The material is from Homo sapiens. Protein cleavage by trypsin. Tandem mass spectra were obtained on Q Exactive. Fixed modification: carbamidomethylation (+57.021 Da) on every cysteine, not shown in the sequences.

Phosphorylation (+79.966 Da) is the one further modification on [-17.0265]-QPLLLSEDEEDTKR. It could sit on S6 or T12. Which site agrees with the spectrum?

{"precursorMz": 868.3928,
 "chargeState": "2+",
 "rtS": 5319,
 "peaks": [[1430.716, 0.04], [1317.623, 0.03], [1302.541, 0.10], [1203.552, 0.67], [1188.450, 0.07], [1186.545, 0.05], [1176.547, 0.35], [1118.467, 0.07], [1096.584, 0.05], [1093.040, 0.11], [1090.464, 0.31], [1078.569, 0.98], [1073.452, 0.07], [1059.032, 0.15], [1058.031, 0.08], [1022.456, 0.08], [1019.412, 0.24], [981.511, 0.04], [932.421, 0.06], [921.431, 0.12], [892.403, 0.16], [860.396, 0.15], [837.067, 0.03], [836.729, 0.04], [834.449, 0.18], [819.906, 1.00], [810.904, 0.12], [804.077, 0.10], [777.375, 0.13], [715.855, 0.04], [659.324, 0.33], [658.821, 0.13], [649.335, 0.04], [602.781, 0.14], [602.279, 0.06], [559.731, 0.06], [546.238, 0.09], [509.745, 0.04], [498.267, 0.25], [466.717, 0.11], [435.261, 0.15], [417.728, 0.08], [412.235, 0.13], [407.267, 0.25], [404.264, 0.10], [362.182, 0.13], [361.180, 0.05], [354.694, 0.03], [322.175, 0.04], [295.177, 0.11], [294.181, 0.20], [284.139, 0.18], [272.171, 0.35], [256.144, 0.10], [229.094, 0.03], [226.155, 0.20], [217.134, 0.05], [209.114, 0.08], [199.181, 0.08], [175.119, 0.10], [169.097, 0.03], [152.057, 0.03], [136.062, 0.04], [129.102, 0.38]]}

Result: site S6, [-17.0265]-QPLLLS[+79.9663]EDEEDTKR. Evidence: y(3) at 404.264, y(6) at 777.375 and y(7) at 892.403. Fits S6. Does not fit T12.

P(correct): 99%
Peak assignments: 175.119 y(1), 294.181 a(3), 322.175 b(3), 404.264 y(3), 407.267 a(4), 435.261 b(4), 602.279 y(10)-H3PO4 2+, 658.821 y(11)-H3PO4 2+, 777.375 y(6), 892.403 y(7), 1090.464 y(9)-H3PO4, 1188.450 y(9), 1203.552 y(10)-H3PO4